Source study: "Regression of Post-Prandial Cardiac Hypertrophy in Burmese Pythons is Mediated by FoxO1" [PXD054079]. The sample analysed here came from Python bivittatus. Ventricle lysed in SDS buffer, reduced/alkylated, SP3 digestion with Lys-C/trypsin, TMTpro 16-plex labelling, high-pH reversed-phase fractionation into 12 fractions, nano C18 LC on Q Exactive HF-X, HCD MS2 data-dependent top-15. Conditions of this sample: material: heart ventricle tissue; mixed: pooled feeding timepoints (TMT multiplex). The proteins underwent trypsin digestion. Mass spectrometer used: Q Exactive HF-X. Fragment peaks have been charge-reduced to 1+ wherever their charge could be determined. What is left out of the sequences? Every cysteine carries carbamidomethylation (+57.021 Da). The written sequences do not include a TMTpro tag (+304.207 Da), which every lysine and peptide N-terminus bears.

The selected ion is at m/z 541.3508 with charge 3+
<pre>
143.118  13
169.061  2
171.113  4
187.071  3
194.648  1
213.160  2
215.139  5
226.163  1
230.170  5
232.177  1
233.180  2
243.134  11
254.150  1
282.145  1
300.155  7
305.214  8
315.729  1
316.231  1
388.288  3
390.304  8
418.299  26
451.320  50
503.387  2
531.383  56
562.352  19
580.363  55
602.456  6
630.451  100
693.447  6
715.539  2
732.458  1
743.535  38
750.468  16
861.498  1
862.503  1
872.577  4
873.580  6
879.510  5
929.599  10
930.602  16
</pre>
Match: ILVLEGLEK
How sure: 0.99
Monoisotopic mass: 1621.0311 Da
Error: -0.4 ppm
Explained intensity: 92%
Bond coverage: 8 of 8
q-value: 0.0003
Source protein: von Willebrand factor A domain-containing protein 8 (VWA8, A0A9F2NQF7)
Species: Python bivittatus
Neutral mass: 1621.031 Da
Peak labels: 143.118 -> internal GL-CO; 169.061 -> internal EG-H2O; 171.113 -> internal GL; 187.071 -> internal EG; 213.160 -> internal LV; 215.139 -> internal LE-CO; 226.163 -> y1 2+; 243.134 -> internal LE; 282.145 -> internal LEG-H2O; 300.155 -> internal LEG; 305.214 -> whole tag; 390.304 -> a1; 418.299 -> b1; 451.320 -> y1; 503.387 -> a2; 531.383 -> b2; 562.352 -> y2-H2O; 580.363 -> y2; 602.456 -> a3; 630.451 -> b3; 693.447 -> y3; 715.539 -> a4; 732.458 -> y4-H2O; 743.535 -> b4; 750.468 -> y4; 861.498 -> y5-H2O; 872.577 -> b5; 879.510 -> y5; 929.599 -> b6